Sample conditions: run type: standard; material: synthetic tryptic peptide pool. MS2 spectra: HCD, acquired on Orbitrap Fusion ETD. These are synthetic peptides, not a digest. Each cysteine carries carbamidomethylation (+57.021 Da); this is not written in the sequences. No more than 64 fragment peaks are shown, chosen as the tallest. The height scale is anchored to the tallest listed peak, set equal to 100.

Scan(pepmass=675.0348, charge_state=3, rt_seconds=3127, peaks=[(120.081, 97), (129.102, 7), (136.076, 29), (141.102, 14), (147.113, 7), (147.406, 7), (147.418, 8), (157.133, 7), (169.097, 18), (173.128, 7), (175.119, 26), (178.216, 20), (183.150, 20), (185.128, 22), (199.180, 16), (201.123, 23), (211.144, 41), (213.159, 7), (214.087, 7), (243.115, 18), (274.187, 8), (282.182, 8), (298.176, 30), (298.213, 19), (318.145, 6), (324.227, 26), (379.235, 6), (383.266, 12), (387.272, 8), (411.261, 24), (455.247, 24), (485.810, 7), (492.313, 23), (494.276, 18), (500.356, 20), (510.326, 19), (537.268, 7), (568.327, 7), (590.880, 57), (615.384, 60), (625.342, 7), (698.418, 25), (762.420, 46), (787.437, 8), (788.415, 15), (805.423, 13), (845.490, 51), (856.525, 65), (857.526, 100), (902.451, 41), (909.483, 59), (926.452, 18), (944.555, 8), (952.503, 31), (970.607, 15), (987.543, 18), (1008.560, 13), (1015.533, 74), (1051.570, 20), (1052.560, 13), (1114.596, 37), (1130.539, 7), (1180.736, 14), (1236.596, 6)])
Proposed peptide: AFIVHGYGGLVFM(ox)DLLVR, probability 0.98
Modifications: oxidation on M13
Elemental formula: C96H147N23O23S
Matched intensity: 45%
Cleavages seen: 12 of 17
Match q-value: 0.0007
Measured neutral mass: 2022.083 Da
Matched peaks:
| m/z | ion |
|---|---|
| 120.081 | imm(F) |
| 1015.533 | b10 |
| 615.384 | y5 |
| 909.483 | y7 |
| 845.490 | y7-CH4SO |
| 762.420 | y6 |
| 902.451 | b9 |
| 1114.596 | b11 |
| 136.076 | imm(Y) |
| 175.119 | y1 |
| 698.418 | y6-CH4SO |
| 455.247 | y7 2+ |
| 500.356 | y4 |
| 987.543 | a10 |
| 788.415 | b7 |
| 1008.560 | y8 |
| 387.272 | y3 |
| 944.555 | y8-CH4SO |
| 274.187 | y2 |
| 568.327 | b5 |
| 625.342 | b6 |